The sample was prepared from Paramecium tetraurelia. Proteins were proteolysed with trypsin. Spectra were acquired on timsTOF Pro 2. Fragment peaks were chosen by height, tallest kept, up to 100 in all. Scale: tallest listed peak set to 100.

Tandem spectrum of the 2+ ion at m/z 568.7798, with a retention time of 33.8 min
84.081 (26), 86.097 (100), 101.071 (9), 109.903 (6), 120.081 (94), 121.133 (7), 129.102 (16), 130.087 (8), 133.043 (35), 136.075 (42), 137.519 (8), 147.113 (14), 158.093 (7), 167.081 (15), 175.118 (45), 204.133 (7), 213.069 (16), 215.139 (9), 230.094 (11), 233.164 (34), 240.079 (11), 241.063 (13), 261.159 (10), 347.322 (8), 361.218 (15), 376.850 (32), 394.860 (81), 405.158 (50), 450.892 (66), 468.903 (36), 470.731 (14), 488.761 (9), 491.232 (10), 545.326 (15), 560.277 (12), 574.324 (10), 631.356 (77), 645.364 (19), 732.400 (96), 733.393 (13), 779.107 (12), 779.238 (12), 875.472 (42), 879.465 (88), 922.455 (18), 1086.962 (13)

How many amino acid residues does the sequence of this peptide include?
10 residues long.

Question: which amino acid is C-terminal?
Arginine [R].

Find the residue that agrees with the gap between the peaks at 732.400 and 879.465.
The peaks are 147.065 apart, matching phenylalanine (F) with residue mass 147.068.

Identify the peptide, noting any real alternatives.
C[+57.0215]PFTGNVSVR
Certainty: confident

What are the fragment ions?
732.400 = y(7), 120.081 = immonium F, 879.465 = y(8), 631.356 = y(6), 405.158 = b(3), 175.118 = y(1), 133.043 = a(1), 361.218 = y(3), 230.094 = a(2), 240.079 = b(2)-H2O, 574.324 = y(5), 488.761 = y(9)++, 158.093 = y(1)-NH3